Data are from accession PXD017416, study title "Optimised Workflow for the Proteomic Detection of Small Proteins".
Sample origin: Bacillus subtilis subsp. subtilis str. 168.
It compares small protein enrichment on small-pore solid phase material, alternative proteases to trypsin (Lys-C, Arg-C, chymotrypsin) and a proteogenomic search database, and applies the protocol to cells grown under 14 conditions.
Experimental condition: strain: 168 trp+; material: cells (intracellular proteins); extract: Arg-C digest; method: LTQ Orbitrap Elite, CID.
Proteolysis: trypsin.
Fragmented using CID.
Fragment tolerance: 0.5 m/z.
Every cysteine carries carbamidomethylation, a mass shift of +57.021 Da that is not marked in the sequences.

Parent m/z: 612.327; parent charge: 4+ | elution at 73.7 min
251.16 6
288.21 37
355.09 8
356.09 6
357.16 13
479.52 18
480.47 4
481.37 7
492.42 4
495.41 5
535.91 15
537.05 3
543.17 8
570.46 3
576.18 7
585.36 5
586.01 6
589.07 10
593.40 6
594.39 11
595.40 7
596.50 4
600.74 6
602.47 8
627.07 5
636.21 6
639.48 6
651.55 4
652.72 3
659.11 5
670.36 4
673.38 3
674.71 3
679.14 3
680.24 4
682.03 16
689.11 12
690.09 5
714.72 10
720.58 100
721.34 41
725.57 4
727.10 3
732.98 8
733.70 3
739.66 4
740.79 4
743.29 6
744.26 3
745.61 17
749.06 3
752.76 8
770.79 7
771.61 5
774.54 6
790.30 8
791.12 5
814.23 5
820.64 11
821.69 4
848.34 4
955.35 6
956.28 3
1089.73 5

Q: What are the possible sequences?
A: {"HLEDLIVHIVTPLVDHPDDIR": "99%"}

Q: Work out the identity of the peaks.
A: [(251.16, "b2"), (288.21, "y2"), (479.52, "b8++"), (495.41, "b4"), (535.91, "b9++"), (589.07, "y10++"), (639.48, "y11++"), (689.11, "y12++"), (714.72, "b19-H2O+++"), (720.58, "b19+++"), (732.98, "y19+++"), (745.61, "y13++"), (790.30, "b14++"), (814.23, "y14++"), (820.64, "b7"), (821.69, "b7 isotope")]

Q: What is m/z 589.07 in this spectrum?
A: Assignment for m/z 589.07: y10++, i.e. the last 10 residues (PLVDHPDDIR), charge 2+.

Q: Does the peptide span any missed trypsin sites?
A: The peptide contains none.

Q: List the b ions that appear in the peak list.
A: b2, b4, b7, b8, b9, b14 and b19.

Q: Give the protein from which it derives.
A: RNA-binding protein KhpA (khpA, O31738), residues 5 to 25.